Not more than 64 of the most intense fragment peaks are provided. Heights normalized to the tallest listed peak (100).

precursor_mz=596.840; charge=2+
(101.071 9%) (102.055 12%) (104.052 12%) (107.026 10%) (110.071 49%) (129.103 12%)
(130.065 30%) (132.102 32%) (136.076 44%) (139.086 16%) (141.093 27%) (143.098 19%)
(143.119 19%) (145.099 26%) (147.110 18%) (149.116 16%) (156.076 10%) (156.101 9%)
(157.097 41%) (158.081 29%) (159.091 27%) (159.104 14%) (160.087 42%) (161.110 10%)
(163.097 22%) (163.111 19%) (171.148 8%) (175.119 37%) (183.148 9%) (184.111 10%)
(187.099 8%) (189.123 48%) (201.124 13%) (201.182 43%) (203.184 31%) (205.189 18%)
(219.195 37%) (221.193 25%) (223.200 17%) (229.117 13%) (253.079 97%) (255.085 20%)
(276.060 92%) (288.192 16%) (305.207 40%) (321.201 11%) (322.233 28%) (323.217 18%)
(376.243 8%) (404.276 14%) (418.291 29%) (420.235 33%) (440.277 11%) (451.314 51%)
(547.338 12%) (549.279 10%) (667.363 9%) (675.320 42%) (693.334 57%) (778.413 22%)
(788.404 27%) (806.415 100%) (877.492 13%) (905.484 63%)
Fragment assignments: 132.102 -> y1; 189.123 -> y2; 288.192 -> y3; 420.235 -> b1; 549.279 -> b2; 693.334 -> b4; 806.415 -> b5; 905.484 -> b6; 675.320 -> b4-H2O; 788.404 -> b5-H2O; 877.492 -> a6; 102.055 -> immonium E
Rank 1: (+304.21)-DEGSLVVGL
How sure: 0.99
Share of listed intensity explained: 26% | Backbone bonds with an ion: 7 of 8 | Source protein: Carboxylic ester hydrolase (C7M84_001632, A0A3R7P9X0) | Protein positions: 417-425 | Protein's organism: Penaeus vannamei | Precursor neutral mass: 1191.665 Da | Peptide ends: one end was not made by the enzyme | Residues the ladder does not order: G3-S4

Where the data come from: Derived from Penaeus vannamei. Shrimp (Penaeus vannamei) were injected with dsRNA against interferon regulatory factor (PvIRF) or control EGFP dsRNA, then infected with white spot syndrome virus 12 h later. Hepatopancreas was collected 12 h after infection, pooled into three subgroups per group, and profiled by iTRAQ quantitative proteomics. Recorded for this sample: material: hepatopancreas; treatment: white spot syndrome virus infection; time: 12 h post infection. The digestion used trypsin. The measurements were made on Q Exactive HF.